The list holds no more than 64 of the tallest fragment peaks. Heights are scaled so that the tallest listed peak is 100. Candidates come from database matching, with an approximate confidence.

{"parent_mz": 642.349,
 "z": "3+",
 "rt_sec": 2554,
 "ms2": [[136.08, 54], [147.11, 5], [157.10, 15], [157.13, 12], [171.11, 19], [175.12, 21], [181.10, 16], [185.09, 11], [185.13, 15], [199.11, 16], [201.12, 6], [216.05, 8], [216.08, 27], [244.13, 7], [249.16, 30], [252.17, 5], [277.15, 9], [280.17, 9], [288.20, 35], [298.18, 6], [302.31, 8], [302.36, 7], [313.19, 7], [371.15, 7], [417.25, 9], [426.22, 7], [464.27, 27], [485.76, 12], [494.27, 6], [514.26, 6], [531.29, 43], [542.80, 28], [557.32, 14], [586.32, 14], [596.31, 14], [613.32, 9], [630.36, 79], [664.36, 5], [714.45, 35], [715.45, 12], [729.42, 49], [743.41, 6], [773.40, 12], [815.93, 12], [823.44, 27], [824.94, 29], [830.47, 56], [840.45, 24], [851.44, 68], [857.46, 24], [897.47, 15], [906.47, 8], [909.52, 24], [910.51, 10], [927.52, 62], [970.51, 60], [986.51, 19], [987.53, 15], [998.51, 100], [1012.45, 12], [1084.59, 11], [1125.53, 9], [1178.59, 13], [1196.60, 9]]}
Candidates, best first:
* LYYRPSAFPTVVNEIR [99%]
Formula: C90H137N23O24; Theoretical neutral mass: 1924.0207 Da; Backbone bonds with an ion: 13 of 15; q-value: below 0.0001; Protein's organism: Giardia duodenalis; Neutral mass: 1924.025 Da
Annotated peaks: 136.08 [Imm-Y], 157.10 [internal PS-CO], 171.11 [internal PT-CO], 175.12 [y1], 181.10 [internal PT-H2O], 185.09 [internal PS], 199.11 [internal PT], 201.12 [internal TV], 249.16 [a2], 277.15 [b2], 280.17 [internal PTV-H2O], 288.20 [y2], 298.18 [internal PTV], 313.19 [internal VVN], 417.25 [y3], 426.22 [b7 2+], 464.27 [y8 2+], 514.26 [y4-NH3], 531.29 [y4], 596.31 [b4], 630.36 [y5], 729.42 [y6], 743.41 [y13 2+], 815.93 [y14-H2O 2+], 823.44 [a7], 824.94 [y14 2+], 830.47 [y7], 851.44 [b7], 897.47 [y15-H2O 2+], 906.47 [y15 2+], 909.52 [y8-H2O], 927.52 [y8], 970.51 [a8], 998.51 [b8], 1178.59 [b10-H2O], 1196.60 [b10]

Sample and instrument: Biological source: Giardia duodenalis assemblage B. The sample: strain: WBC6; material: trophozoites; genotype: wild type (untransfected); medium: modified TYI-S-33. The proteins were cleaved with trypsin. The peptide ions were fragmented by HCD; the mass spectrometer was Q Exactive HF.